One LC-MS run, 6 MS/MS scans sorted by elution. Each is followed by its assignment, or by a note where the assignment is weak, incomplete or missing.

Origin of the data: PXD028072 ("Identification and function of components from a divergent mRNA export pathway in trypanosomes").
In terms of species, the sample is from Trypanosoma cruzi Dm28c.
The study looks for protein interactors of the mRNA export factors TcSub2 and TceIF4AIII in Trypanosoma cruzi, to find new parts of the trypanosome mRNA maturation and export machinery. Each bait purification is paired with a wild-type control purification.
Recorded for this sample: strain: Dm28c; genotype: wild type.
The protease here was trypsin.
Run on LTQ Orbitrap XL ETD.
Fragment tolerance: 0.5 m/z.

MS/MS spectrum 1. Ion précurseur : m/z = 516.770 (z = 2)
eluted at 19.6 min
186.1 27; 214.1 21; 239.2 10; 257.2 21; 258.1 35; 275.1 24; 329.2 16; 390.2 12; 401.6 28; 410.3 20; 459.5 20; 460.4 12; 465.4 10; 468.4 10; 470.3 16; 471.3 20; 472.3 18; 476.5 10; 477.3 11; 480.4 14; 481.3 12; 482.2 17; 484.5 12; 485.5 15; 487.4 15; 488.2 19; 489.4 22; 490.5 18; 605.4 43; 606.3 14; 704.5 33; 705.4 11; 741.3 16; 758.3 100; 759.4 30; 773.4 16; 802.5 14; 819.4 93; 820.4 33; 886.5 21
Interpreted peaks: 275.1 = y2 +QK, 390.2 = y3 +D, 605.4 = y5 +SK, 704.5 = y6 +V, 819.4 = y7 +D, 214.1 = b2 +NV, 329.2 = b3 +D, 758.3 = b7, 886.5 = b8 +Q, 257.2 = y2-H2O, 258.1 = y2-NH3, 741.3 = b7-NH3, 186.1 = a2, 410.3 = y7²⁺ or b4-H2O, 606.3 = y5 iso1, 705.4 = y6 iso1, 759.4 = b7 iso1, 820.4 = y7 iso1
Match: NVDVSKDQK 0.95

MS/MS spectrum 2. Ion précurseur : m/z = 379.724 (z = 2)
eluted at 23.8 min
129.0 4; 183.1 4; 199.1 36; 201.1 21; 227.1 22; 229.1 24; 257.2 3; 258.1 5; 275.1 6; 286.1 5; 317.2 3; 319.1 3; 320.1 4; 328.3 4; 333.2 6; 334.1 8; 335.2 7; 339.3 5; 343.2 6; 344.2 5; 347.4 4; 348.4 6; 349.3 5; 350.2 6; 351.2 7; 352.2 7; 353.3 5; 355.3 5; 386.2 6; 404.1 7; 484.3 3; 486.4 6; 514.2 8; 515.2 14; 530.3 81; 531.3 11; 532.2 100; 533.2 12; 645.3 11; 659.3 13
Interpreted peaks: 275.1 = y2 +QK, 530.3 = y5 +GVV, 659.3 = y6 +E, 229.1 = b2 +VE, 286.1 = b3 +G, 484.3 = b5 +VV, 129.0 = y1-H2O, 201.1 = a2, 531.3 = y5 iso1
Match: VEGVVQK 0.60

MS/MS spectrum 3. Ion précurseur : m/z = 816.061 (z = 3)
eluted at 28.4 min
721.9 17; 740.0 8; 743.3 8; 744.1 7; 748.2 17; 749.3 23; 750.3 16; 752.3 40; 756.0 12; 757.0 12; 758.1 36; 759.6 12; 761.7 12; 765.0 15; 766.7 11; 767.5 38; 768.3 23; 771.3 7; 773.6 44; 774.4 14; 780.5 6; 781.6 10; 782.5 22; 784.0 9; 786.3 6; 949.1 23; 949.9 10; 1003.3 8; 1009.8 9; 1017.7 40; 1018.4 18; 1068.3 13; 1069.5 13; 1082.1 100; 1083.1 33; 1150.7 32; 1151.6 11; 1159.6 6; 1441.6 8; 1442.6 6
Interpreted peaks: 1069.5 = b9, 1441.6 = b12 +NEE, 949.1 = b16²⁺, 1017.7 = b17²⁺ +H, 1082.1 = b18²⁺ +E, 1150.7 = b19²⁺ +H, 767.5 = b19³⁺, 1442.6 = b12 iso1
Match: AENEQLRVENEELRGEHEHK 0.55

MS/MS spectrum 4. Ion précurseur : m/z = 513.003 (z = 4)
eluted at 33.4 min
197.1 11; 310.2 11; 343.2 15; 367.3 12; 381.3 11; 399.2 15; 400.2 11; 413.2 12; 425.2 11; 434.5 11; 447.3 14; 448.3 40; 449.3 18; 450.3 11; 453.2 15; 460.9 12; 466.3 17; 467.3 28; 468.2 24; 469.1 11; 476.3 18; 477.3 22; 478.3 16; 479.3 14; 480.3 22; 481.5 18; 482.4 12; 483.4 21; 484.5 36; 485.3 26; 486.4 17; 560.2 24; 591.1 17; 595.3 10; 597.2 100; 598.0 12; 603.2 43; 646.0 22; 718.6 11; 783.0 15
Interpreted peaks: nothing assigned
Match: no reliable match

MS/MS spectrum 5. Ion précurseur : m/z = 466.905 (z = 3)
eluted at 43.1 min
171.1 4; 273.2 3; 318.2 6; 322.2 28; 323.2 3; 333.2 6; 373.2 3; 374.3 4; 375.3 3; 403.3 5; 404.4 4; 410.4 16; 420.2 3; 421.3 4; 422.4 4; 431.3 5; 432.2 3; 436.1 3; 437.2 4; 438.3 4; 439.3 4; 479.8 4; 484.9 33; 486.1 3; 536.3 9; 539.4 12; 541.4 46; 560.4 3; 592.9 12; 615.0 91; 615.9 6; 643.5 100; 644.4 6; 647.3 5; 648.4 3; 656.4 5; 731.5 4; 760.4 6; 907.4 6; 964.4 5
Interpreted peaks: 322.2 = y2 +FR, 437.2 = y3 +D, 484.9 = y8²⁺, 541.4 = y9²⁺ +I, 615.0 = y10²⁺ +F, 410.4 = y10³⁺, 643.5 = y11²⁺ +G, 171.1 = b2 +LG, 318.2 = b3 +F, 431.3 = b4 +I, 539.4 = b10²⁺, 420.2 = y3-NH3
Match: LGFISNSDKDFR 0.98

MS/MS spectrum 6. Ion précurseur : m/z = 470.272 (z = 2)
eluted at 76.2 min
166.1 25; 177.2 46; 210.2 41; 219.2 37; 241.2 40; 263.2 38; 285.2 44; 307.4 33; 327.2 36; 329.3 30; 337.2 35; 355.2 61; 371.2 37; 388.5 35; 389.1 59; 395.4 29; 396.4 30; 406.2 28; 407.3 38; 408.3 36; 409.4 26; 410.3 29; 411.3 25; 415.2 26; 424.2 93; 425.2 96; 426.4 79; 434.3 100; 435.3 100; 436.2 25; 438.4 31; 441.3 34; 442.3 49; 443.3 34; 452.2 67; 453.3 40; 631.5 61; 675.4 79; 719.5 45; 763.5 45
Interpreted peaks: nothing assigned
Match: no confident match